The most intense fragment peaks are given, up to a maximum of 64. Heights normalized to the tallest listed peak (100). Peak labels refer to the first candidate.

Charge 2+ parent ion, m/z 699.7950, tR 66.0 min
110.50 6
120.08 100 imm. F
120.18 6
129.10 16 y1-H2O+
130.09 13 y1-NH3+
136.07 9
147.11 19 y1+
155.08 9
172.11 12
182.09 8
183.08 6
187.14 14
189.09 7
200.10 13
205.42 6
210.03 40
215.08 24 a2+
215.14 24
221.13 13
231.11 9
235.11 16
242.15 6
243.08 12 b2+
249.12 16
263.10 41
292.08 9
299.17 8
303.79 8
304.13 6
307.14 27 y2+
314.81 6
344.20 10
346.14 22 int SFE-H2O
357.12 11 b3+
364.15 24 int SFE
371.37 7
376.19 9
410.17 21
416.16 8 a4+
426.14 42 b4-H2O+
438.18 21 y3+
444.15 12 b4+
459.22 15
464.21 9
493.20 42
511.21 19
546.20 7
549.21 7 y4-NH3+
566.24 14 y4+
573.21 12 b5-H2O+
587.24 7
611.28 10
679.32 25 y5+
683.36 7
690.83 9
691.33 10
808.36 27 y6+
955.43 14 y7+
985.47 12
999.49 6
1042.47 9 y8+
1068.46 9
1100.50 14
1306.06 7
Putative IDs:
#1 C[Pyro-carbamidomethyl]VNSFELQMC[Carbamidomethyl]K (prob. 75%)

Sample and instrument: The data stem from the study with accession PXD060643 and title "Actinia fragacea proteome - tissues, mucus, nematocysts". Material from Actinia fragacea was analysed. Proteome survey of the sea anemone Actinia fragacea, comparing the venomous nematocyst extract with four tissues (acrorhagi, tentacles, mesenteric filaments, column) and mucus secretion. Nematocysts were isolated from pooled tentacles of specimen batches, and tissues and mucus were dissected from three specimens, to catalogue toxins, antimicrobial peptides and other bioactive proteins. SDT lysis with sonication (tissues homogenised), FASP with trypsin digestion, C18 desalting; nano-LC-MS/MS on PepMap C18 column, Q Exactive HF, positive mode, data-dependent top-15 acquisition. Digestion of the proteins employed trypsin. Instrument: Q Exactive HF, HCD.